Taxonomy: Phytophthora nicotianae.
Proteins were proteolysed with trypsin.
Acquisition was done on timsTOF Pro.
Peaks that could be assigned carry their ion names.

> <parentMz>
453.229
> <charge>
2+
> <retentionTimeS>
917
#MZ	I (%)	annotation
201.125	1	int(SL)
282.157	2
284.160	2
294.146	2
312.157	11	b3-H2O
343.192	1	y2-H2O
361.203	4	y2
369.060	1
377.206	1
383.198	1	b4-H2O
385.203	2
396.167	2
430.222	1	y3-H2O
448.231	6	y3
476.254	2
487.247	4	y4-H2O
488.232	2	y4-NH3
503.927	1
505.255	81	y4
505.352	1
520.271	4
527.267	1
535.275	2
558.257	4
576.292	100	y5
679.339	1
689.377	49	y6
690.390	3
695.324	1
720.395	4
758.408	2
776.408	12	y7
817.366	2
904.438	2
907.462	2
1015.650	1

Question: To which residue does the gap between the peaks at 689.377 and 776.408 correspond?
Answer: The gap amounts to 87.031; the matching residue is serine (S) at residue mass 87.032.

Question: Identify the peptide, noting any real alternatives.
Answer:
1. ESLAGSWR: near certain

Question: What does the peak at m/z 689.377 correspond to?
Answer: The m/z 689.377 peak is y6, meaning the last 6 residues (LAGSWR), charge 1+.

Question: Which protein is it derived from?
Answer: Mitochondrial import inner membrane translocase subunit TIM22 (L914_02214, W2HI11), residues 117 to 124.

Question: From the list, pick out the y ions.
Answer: y2, y3, y4, y5, y6 and y7.

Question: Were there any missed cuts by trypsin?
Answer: Count: 0.